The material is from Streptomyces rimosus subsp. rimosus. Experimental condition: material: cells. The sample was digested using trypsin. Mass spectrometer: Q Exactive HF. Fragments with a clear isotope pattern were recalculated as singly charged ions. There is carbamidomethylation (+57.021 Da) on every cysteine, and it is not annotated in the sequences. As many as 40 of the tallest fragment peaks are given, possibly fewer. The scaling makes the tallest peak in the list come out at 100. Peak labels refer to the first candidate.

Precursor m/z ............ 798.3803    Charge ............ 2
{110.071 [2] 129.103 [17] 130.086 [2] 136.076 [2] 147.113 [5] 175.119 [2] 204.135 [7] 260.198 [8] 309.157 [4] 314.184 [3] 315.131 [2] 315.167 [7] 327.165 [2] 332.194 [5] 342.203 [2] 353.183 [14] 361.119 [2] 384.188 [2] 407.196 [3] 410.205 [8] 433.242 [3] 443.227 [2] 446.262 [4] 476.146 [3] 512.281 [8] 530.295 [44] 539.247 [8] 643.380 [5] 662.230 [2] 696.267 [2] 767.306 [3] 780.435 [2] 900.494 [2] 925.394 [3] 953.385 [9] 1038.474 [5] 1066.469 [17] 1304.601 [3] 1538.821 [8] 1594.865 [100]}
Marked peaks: {"y1": 147.113, "y2": 204.135, "y3": 332.194, "y4": 433.242, "y5": 530.295, "y6": 643.380, "y8": 900.494, "y11": 1304.601, "b3": 407.196, "b5": 696.267, "b6": 767.306, "b7": 953.385, "b8": 1066.469, "y1-H2O": 129.103, "y1-NH3": 130.086, "y3-H2O": 314.184, "y3-NH3": 315.167, "y5-H2O": 512.281, "a7": 925.394, "a8": 1038.474, "int. PTQ-H2O": 309.157, "int. PTQ": 327.165, "int. CEA": 361.119, "int. PTQG": 384.188, "int. DCEA": 476.146, "Y immonium": 136.076}
Ranking:
* KYDCEAWIPTQGK - 0.99
PTMs: only the fixed ones
Formula: C71H106N18O22S
Error: +0.7 ppm
Explained intensity: 51%
Bond coverage: 10 of 12
Organism: Streptomyces rimosus
Neutral mass: 1594.746 Da